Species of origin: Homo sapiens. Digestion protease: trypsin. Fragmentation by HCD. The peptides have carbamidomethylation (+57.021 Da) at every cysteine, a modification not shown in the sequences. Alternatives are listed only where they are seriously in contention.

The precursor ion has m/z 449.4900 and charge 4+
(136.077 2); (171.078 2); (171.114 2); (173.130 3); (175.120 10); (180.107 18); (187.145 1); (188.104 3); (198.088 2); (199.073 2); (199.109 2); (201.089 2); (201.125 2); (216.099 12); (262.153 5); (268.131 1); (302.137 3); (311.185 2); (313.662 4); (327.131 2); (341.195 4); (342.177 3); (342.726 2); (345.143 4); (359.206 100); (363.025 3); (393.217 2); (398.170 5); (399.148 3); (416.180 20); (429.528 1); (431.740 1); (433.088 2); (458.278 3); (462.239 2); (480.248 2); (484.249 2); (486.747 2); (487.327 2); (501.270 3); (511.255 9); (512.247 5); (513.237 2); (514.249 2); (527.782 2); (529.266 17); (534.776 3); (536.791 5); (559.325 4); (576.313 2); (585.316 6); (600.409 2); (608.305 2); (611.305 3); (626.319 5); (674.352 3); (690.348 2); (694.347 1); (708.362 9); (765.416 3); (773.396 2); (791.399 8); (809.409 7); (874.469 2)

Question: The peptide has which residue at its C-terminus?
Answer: Arginine, R.

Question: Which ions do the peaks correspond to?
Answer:
171.114 PT-CO internal
173.130 SL-CO internal
175.120 y1
180.107 y3++
188.104 a2
198.088 b2-H2O
199.073 b2-NH3
199.109 PT internal
201.089 EA internal
201.125 SL internal
216.099 b2
262.153 y2
302.137 TEA internal
327.131 b3-H2O
341.195 y3-H2O
342.177 y3-NH3
345.143 b3
359.206 y3
393.217 PPPT internal
398.170 b4-H2O
416.180 b4
458.278 y4
480.248 PPPTS internal
501.270 a5
511.255 b5-H2O
527.782 y10-H2O++
529.266 b5
536.791 y10++
559.325 y5
576.313 y11-H2O++
585.316 y11++
608.305 b6-H2O
611.305 PPTSLD internal
626.319 b6
674.352 y6
874.469 y8

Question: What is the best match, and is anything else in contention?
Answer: NTEALPPPTSLDTVPSR
Match probability: 99%

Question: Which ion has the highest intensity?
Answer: What appears at m/z 359.206 is y3, namely the last 3 residues (PSR), charge 1+.